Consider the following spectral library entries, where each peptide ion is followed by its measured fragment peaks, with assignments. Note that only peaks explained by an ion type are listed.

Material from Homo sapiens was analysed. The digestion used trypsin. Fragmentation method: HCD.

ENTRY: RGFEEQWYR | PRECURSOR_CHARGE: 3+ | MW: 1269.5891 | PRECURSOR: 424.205
#MZ, RA (%), ion
112.088, 6, imm R-NH3
120.081, 20, imm F
136.076, 24, imm Y
157.109, 10, y1-H2O
158.093, 12, y1-NH3
159.092, 45, imm W
175.120, 72, y1
197.104, 16, b2-NH3
214.131, 22, b2
254.122, 8, y3-NH3++
321.157, 21, y2-NH3
333.205, 89, a3
338.183, 94, y2
344.172, 6, b3-NH3
361.200, 84, b3
462.249, 47, a4
472.230, 5, b4-H2O
473.217, 10, b4-NH3
490.244, 96, b4
507.237, 6, y3-NH3
524.264, 100, y3
591.291, 28, a5
601.280, 8, b5-H2O
619.286, 43, b5
634.314, 5, y4-H2O
635.296, 35, y4-NH3
652.322, 20, y4
719.351, 6, a6
747.341, 19, b6
Confidence: secure

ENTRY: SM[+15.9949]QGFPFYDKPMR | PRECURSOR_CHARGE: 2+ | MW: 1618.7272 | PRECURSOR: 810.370
#MZ, RA (%), ion
101.071, 14, imm Q
120.081, 16, imm F
136.075, 21, imm Y
171.076, 5, b2-CH4SO
175.118, 13, y1
235.074, 18, b2
356.157, 4, b4-CH4SO
403.213, 14, y3
420.153, 8, b4
527.264, 5, y8++
531.307, 30, y4
539.224, 4, a5
567.229, 4, b5
778.368, 16, precursor-CH4SO++
956.461, 6, y7
1053.518, 100, y8
1200.568, 5, y9
1257.586, 15, y10
Confidence: secure

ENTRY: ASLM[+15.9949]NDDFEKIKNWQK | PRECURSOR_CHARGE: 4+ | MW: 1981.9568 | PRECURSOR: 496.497
#MZ, RA (%), ion
120.081, 22, imm F
129.102, 100, y1-H2O
130.086, 13, y1-NH3
131.081, 20, a2
147.113, 18, y1
159.077, 14, b2
159.092, 11, imm W
254.150, 6, b3-H2O
257.161, 9, y2-H2O
258.144, 13, y2-NH3
275.171, 6, y2
345.104, 8, int(NDD)
377.114, 7, int(M[+15.9949]ND)
429.187, 7, int(NWQ)
461.250, 12, y3
472.788, 9, y7++
558.271, 9, y4-NH3
575.294, 26, y4
610.844, 11, y9++
668.358, 11, y10++
703.387, 18, y5
725.871, 11, y11++
774.380, 10, y12-NH3++
782.895, 8, y12++
816.475, 20, y6
824.410, 7, y13-CH4SO++
856.414, 9, y13++
944.567, 12, y7
Confidence: secure

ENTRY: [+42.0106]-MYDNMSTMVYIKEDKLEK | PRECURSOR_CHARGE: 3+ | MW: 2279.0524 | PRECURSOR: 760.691
#MZ, RA (%), ion
104.053, 19, imm M
129.102, 10, y1-H2O
130.086, 2, y1-NH3
136.075, 100, imm Y
146.063, 17, a1
147.112, 5, y1
174.058, 12, b1
230.076, 5, int(DN)
251.101, 8, int(YD-CO)
258.144, 3, y2-H2O
276.154, 5, y2
279.096, 20, int(YD)
302.115, 3, int(MST-H2O)
320.126, 2, int(MST)
337.120, 5, b2
389.236, 3, y3
393.139, 15, int(YDN)
517.333, 7, y4
566.190, 2, b4
583.320, 3, y9++
632.360, 3, y5
743.385, 2, y6-H2O
748.899, 4, y12++
749.407, 5, y12++ iso1
783.407, 2, y13-H2O++
792.418, 18, y13++
857.936, 8, y14++
889.498, 10, y7
914.961, 12, y15++
915.458, 18, y15++ iso1
963.960, 8, y16-NH3++
972.473, 16, y16++
972.973, 23, y16++ iso1
1002.580, 6, y8
1045.499, 4, y17-NH3++
1054.011, 8, y17++
1054.508, 16, y17++ iso1
1165.643, 12, y9
1264.714, 6, y10
1395.757, 4, y11
Confidence: secure

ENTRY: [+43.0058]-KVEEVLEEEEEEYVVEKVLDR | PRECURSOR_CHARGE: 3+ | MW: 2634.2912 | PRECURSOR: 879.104
#MZ, RA (%), ion
136.076, 46, imm Y
175.119, 46, y1
201.123, 11, int(VE-CO)
215.138, 7, int(LE-CO)
229.118, 21, int(VE)
231.097, 8, int(EE-CO)
241.082, 26, int(EE-H2O)
243.134, 14, int(LE)
259.092, 42, int(EE)
271.176, 22, b2
290.146, 9, y2
315.700, 8, y5++
357.213, 11, int(VEK)
358.161, 30, int(VEE)
370.124, 17, int(EEE-H2O)
372.176, 10, int(LEE)
383.192, 10, b3-NH3
388.134, 18, int(EEE)
403.230, 28, y3
429.755, 9, y7++
457.230, 10, int(VEEV)
471.245, 9, int(EEVL)
502.298, 30, y4
517.177, 11, int(EEEE)
529.261, 10, b4
560.821, 14, y9++
611.302, 14, b5-NH3
628.331, 11, b5
630.393, 49, y5
759.435, 65, y6
853.427, 9, b7-NH3
858.504, 100, y7
870.449, 13, b7
883.433, 9, y14++
947.955, 9, y15++
957.572, 60, y8
1004.492, 20, y16++
1054.035, 8, y17++
1120.634, 45, y9
1249.678, 33, y10
1378.715, 20, y11
1507.767, 19, y12
1636.817, 11, y13
Confidence: secure